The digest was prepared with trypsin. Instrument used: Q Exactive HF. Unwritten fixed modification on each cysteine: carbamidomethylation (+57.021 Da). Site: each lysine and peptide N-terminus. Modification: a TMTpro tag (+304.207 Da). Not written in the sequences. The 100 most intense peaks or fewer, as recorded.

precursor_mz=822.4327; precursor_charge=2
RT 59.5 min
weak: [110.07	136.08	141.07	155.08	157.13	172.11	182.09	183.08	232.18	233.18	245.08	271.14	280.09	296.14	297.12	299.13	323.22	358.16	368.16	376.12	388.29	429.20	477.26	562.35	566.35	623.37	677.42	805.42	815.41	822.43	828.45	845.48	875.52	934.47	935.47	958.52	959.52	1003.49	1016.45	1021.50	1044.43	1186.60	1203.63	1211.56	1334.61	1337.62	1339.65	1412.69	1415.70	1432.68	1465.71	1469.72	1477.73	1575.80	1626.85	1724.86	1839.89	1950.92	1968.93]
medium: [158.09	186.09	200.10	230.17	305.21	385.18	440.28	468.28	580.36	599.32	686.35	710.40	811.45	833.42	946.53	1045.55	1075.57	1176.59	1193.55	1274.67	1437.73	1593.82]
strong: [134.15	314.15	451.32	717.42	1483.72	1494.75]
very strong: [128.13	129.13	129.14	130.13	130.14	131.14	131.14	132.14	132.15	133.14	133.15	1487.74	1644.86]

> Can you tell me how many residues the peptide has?
It has 9 residues.

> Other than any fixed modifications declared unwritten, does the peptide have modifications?
No reportable modification.

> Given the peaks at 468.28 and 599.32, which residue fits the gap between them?
They sit 131.04 apart, and that matches methionine (M) (residue mass 131.04).

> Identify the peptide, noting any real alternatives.
1. YMSFTSGDK, probability 99%

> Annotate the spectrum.
reporter at 128.13 | reporter at 129.13 | reporter at 129.14 | reporter at 130.13 | reporter at 130.14 | reporter at 131.14 | reporter at 131.14 | reporter at 132.14 | reporter at 132.15 | reporter at 133.14 | reporter at 133.15 | reporter at 134.15 | imm Y at 136.08 | intact tag at 305.21 | a1 at 440.28 | y1 at 451.32 | b1 at 468.28 | y2 at 566.35 | b2 at 599.32 | y3 at 623.37 | b3 at 686.35 | y4 at 710.40 | a4 at 805.42 | y5 at 811.45 | b4-H2O at 815.41 | b4 at 833.42 | b5 at 934.47 | y6 at 958.52 | y6 iso1 at 959.52 | b6-H2O at 1003.49 | b6 at 1021.50 | y7 at 1045.55 | y8 at 1176.59 | b8 at 1193.55

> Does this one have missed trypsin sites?
No missed sites.

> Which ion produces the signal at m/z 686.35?
m/z 686.35 represents b3, namely the first 3 residues (YMS), charge 1+.

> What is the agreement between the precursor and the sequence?
The m/z calculates to 822.4334, so the error is -0.8 ppm.

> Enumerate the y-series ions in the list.
y1, y2, y3, y4, y5, y6, y7 and y8.